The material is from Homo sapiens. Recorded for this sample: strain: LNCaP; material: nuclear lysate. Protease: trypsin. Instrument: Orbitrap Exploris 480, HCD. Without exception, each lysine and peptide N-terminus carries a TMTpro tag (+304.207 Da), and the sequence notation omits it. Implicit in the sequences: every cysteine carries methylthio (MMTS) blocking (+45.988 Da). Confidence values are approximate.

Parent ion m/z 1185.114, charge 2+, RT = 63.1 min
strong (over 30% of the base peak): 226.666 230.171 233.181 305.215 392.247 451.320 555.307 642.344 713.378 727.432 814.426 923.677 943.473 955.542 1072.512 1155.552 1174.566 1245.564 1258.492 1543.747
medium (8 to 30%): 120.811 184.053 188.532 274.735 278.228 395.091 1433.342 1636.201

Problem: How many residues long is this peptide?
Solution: Number of residues: 15.

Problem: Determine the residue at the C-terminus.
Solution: It is lysine (K).

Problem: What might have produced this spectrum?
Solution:
- SYSATEETLQEVFEK - 0.99

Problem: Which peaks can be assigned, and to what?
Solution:
tag ion: 305.215
b1: 392.247
y1: 451.320
b2: 555.307
b3: 642.344
b4: 713.378
y3: 727.432
b5: 814.426
b6: 943.473
y5: 955.542
b7: 1072.512
b8-H2O: 1155.552
b11: 1543.747

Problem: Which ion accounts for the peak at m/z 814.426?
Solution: Peak m/z 814.426 -> b5: the first 5 residues (SYSAT), charge 1+.

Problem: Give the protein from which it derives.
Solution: Nucleolin (NCL, P19338), residues 494 to 508.